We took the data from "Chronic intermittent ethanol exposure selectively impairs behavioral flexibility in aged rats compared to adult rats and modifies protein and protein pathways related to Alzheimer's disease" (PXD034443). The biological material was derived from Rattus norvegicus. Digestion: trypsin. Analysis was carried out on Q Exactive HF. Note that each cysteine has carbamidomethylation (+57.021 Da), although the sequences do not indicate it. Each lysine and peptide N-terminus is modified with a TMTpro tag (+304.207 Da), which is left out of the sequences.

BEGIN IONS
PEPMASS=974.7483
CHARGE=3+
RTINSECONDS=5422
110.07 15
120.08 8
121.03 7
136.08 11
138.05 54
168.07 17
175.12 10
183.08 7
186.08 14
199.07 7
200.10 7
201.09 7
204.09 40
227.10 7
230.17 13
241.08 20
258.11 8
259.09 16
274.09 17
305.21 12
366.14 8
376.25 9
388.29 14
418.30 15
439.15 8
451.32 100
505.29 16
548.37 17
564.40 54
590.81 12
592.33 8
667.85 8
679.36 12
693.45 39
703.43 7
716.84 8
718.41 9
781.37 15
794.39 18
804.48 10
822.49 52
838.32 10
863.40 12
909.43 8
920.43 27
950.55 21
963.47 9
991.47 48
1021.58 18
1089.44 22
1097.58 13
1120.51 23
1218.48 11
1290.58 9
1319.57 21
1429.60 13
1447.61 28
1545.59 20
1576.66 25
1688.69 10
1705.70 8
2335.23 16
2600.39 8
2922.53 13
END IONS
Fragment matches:
| m/z | ion |
|---|---|
| 451.32 | y1 |
| 564.40 | y2 |
| 693.45 | y3 |
| 822.49 | y4 |
| 950.55 | y5 |
| 1021.58 | y6 |
| 376.25 | b1 |
| 505.29 | b2 |
| 592.33 | b3 |
| 679.36 | b4 |
| 794.39 | b5 |
| 1089.44 | b8 |
| 1218.48 | b9 |
| 804.48 | y4-18 |
| 863.40 | b6-98 |
| 920.43 | b7-98 |
| 991.47 | b8-98 |
| 1120.51 | b9-98 |
| 1545.59 | b12-98 |
| 183.08 | internal-AE-18 |
| 200.10 | internal-AQ |
| 201.09 | internal-AE |
| 241.08 | internal-EE-18 |
| 258.11 | internal-QE |
| 259.09 | internal-EE |
| 305.21 | whole tag |
Rank 1: AESSDS[+79.9663]GAES[+79.9663]EEEEAQEELK
Probability correct: 0.99
Close rivals: none
Matched intensity: 53%; Backbone bonds with an ion: 13 of 19; Observed mass: 2921.223 Da; Residues whose order the peaks leave open: S6-A8, S10-E14